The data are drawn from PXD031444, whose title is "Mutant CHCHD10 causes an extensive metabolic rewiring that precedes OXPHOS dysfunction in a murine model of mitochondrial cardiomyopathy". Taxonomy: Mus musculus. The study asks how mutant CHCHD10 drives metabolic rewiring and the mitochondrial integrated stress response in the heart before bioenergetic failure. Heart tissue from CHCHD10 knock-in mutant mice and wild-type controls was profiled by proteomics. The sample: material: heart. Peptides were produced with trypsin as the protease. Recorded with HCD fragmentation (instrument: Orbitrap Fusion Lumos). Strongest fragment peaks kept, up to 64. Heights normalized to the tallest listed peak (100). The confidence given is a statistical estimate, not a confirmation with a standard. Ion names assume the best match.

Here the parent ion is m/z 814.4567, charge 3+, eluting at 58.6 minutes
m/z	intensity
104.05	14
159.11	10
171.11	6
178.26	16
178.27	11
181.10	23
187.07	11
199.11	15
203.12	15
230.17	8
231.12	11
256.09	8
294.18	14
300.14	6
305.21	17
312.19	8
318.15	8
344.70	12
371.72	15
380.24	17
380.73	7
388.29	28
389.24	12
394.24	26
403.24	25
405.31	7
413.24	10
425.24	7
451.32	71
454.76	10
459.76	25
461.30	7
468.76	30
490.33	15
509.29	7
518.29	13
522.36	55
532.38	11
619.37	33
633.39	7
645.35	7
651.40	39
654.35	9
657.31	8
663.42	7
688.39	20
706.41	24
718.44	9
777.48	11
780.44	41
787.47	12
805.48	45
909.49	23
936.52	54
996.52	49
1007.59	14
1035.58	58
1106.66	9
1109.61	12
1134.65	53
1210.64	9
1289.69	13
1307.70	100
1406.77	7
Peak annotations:
| m/z | ion |
|---|---|
| 104.05 | imm(M) |
| 171.11 | int. PT-28 |
| 181.10 | int. PT-18 |
| 187.07 | int. GE |
| 199.11 | int. PT |
| 203.12 | int. VM-28 |
| 231.12 | int. VM |
| 294.18 | int. PTL-18 |
| 300.14 | int. SVM-18 |
| 305.21 | tag ion |
| 312.19 | int. PTL |
| 318.15 | int. SVM |
| 344.70 | b4-18^2 |
| 394.24 | b5-18^2 |
| 403.24 | b5^2 |
| 405.31 | a1 |
| 451.32 | y1 |
| 459.76 | b6-18^2 |
| 468.76 | b6^2 |
| 490.33 | b2 |
| 509.29 | b7-18^2 |
| 518.29 | b7^2 |
| 522.36 | y2 |
| 619.37 | b3 |
| 633.39 | y3-18 |
| 645.35 | y9-18^2 |
| 651.40 | y3 |
| 654.35 | y9^2 |
| 657.31 | int. PTLSEE |
| 688.39 | b4-18 |
| 706.41 | b4 |
| 777.48 | a5 |
| 780.44 | y4 |
| 787.47 | b5-18 |
| 805.48 | b5 |
| 909.49 | y5 |
| 936.52 | b6 |
| 996.52 | y6 |
| 1007.59 | a7 |
| 1035.58 | b7 |
| 1106.66 | a8 |
| 1109.61 | y7 |
| 1134.65 | b8 |
| 1210.64 | y8 |
| 1289.69 | y9-18 |
| 1307.70 | y9 |
| 1406.77 | y10 |
Ranking:
1. K[+304.2071]GESVMVVPTLSEEEAK[+304.2071] | probable
Mods: a TMTpro tag on K1 and a TMTpro tag on K17 | Elemental formula: C94[13C]14H183N21[15N]4O35S | Calculated mass: 2440.3380 Da | Error: +4.2 ppm | Share of listed intensity explained: 85% | Cleavages seen: 15 of 16 | Residues whose order the peaks leave open: K1-G2